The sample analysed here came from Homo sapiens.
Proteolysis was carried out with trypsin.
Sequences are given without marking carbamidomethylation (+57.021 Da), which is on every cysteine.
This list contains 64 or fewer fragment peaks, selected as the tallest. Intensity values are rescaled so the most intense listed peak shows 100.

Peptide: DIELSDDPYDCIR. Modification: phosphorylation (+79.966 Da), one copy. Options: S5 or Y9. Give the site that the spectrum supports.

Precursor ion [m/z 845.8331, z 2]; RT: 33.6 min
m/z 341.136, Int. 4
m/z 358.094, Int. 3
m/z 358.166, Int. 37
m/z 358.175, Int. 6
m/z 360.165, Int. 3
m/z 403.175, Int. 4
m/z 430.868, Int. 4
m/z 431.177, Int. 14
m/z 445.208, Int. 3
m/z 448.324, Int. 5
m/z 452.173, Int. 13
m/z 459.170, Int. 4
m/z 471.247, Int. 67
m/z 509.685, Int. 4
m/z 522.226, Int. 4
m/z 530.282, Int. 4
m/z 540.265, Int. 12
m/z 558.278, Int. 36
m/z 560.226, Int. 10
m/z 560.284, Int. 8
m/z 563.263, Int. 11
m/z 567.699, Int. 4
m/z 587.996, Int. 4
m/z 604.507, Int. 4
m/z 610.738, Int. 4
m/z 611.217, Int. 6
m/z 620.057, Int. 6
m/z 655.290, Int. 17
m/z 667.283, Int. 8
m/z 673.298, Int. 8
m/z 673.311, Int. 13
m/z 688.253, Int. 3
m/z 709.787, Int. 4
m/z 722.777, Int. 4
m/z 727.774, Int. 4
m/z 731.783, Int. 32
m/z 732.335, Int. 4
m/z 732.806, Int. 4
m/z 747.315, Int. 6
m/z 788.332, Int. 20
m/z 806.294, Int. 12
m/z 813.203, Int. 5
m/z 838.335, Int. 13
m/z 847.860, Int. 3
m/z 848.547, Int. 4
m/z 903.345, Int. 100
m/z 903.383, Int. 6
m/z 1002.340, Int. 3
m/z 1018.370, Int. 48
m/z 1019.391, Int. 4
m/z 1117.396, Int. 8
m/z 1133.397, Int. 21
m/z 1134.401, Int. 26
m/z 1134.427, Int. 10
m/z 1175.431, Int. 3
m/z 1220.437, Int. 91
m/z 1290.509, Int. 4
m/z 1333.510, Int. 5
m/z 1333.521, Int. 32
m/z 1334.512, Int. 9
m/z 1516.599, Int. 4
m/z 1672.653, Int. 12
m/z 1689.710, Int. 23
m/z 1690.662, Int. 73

The site is Y9: DIELSDDPY[+79.9663]DCIR. Compatible with b5 at 558.278, y6 at 903.345 and y7 at 1018.370: Y9. Not compatible: S5.

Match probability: 99%
Annotated peaks: b3 at 358.166, int. LSDD at 431.177, y6^2 at 452.173, b4 at 471.247, y7^2 at 509.685, a5 at 530.282, b5-H2O at 540.265, b5 at 558.278, y4 at 563.263, b6-H2O at 655.290, b6 at 673.298, y11-H2O^2 at 722.777, y11^2 at 731.783, b7 at 788.332, y5 at 806.294, y6 at 903.345, y7 at 1018.370, y8 at 1133.397, y8 isotope at 1134.401, y9 at 1220.437, y10 at 1333.510, prec at 1690.662